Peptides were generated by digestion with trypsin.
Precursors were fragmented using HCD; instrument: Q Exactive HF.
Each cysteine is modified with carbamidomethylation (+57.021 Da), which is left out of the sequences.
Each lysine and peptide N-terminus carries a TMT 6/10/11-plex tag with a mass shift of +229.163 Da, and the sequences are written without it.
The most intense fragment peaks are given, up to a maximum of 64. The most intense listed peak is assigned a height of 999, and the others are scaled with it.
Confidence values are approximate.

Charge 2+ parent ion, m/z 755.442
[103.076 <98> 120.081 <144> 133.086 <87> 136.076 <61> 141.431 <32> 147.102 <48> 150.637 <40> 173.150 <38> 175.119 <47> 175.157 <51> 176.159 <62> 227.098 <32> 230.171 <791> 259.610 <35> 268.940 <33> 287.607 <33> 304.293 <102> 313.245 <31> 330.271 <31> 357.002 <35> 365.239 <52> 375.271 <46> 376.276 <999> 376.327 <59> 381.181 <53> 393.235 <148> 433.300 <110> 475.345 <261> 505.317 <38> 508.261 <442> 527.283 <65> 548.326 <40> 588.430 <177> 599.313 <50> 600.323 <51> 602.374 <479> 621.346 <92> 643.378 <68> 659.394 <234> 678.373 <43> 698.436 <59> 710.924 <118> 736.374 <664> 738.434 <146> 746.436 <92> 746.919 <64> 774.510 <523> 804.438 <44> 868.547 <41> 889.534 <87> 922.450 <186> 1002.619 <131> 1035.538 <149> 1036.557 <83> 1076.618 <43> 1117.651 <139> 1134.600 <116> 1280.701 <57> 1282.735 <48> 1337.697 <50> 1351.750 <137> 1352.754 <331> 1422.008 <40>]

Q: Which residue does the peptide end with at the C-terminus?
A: Lysine, K.

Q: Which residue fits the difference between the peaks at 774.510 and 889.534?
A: The gap is 115.024, which matches aspartate (D), residue mass 115.027.

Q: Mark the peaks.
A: 376.276: y1 +K; 475.345: y2 +V; 588.430: y3 +L; 774.510: y4 +W; 889.534: y5 +D; 1002.619: y6 +L; 1117.651: y7 +D; 393.235: b1 +Y; 508.261: b2 +D; 621.346: b3 +L; 736.374: b4 +D; 922.450: b5 +W; 1035.538: b6 +L; 1134.600: b7 +V; 365.239: a1; 746.436: precursor-H2O^2; 136.076: Y immonium; 230.171: intact tag

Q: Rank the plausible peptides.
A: YDLDWLVK (confident)

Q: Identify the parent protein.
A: Trimethyllysine dioxygenase, mitochondrial (Tmlhe, Q91ZW6), residues 128 to 135.

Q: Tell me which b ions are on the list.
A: b1, b2, b3, b4, b5, b6 and b7.

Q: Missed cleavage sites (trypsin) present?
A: It has none.